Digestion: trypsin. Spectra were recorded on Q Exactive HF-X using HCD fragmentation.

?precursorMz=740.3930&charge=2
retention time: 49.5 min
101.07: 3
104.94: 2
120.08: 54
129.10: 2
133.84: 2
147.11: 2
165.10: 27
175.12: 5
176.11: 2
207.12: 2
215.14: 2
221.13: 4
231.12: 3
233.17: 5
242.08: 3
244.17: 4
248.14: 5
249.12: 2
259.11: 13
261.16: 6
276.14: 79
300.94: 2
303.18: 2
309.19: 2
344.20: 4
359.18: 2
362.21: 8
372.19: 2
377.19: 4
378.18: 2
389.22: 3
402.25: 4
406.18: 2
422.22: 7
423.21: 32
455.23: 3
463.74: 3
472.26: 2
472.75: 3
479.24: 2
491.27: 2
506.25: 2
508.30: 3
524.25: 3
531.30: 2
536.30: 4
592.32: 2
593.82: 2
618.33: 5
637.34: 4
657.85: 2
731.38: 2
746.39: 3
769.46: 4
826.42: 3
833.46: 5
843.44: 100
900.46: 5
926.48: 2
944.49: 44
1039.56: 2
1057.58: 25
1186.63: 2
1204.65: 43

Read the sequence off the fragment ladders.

Since the precursor at m/z 740.3930 has charge 2+, its neutral mass is 1478.771 Da.

From a start of water plus a proton (19.018), the y ions read from the C-terminal end:
y1 175.12: +156.10 = R
y2 303.18: +128.06 = Q
y3 402.25: +99.07 = V
y4 531.30: +129.05 = E
y5 618.33: +87.03 = S
y6 746.39: +128.06 = Q
y7 843.44: +97.05 = P
y8 944.49: +101.05 = T
y9 1057.58: +113.09 = L/I
y10 1204.65: +147.07 = F
Taking the last y ion from MH+ leaves 275.13 = possibly F + Q, or K + M(+15.99)

b series, read from the N-terminus, beginning at a proton (1.007):
b2 276.14: +275.13 = possibly F + Q, or K + M(+15.99)
b3 423.21: +147.07 = F
b4 536.30: +113.09 = L/I
b5 637.34: +101.04 = T

So far the sequence reads (275.13 Da)FLTPQSEVQR, with masses in place of the unread parts. L is written for L/I.

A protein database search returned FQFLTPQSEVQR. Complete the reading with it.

Gap 275.13 -> FQ (275.127)
Total: 1478.752 Da calculated, 1478.771 Da from the precursor.

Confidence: 99%
Matched peaks: 101.07 (immonium Q); 120.08 (immonium F); 175.12 (y1); 215.14 (LT internal); 233.17 (FL-CO internal); 248.14 (a2); 259.11 (b2-NH3); 261.16 (FL internal); 276.14 (b2); 303.18 (y2); 344.20 (FLT-H2O internal); 362.21 (FLT internal); 389.22 (QFL internal); 402.25 (y3); 406.18 (b3-NH3); 422.22 (y7(2+)); 423.21 (b3); 463.74 (y8-H2O(2+)); 472.75 (y8(2+)); 508.30 (a4); 531.30 (y4); 536.30 (b4); 593.82 (y10-H2O(2+)); 618.33 (y5); 637.34 (b5); 657.85 (y11-H2O(2+)); 731.38 (prec-H2O(2+)); 746.39 (y6); 826.42 (y7-NH3); 843.44 (y7); 926.48 (y8-H2O); 944.49 (y8); 1039.56 (y9-H2O); 1057.58 (y9); 1186.63 (y10-H2O); 1204.65 (y10)